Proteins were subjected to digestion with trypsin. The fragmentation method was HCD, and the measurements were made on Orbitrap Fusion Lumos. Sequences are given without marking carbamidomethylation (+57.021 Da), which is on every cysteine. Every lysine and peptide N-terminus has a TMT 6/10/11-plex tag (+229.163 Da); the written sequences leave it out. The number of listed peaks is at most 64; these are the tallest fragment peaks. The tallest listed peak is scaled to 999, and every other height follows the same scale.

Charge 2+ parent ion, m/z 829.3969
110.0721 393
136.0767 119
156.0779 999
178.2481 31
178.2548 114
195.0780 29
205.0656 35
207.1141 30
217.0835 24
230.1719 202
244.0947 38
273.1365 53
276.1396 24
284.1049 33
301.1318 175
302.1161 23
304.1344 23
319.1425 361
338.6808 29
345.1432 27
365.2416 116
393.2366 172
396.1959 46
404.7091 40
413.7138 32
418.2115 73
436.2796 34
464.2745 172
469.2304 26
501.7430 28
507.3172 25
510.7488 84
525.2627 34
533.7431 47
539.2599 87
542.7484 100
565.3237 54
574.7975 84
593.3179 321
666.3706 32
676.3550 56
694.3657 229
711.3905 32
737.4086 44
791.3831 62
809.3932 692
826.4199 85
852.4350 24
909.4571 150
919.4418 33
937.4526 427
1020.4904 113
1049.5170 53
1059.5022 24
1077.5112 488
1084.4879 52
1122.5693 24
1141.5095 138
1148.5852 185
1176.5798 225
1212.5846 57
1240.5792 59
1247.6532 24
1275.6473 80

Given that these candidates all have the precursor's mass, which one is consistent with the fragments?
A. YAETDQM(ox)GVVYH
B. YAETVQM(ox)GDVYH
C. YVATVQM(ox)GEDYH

A
Matched b and y fragment ions: 12 for A, 8 for B and 3 for C.

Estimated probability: 0.99
Peak assignments:
110.0721 immonium H
136.0767 immonium Y
156.0779 y1
205.0656 internal M(ox)G
217.0835 internal TD
230.1719 tag ion
244.0947 internal DQ
301.1318 y2-H2O
304.1344 internal M(ox)GV
319.1425 y2
345.1432 internal TDQ
365.2416 a1
393.2366 b1
418.2115 y3
436.2796 a2
464.2745 b2
565.3237 a3
593.3179 b3
666.3706 a4
676.3550 b4-H2O
694.3657 b4
791.3831 b5-H2O
809.3932 b5
909.4571 a6
919.4418 b6-H2O
937.4526 b6
1020.4904 b7-CH4SO
1077.5112 b8-CH4SO
1084.4879 b7
1141.5095 b8
1176.5798 b9-CH4SO
1212.5846 a9
1240.5792 b9
1275.6473 b10-CH4SO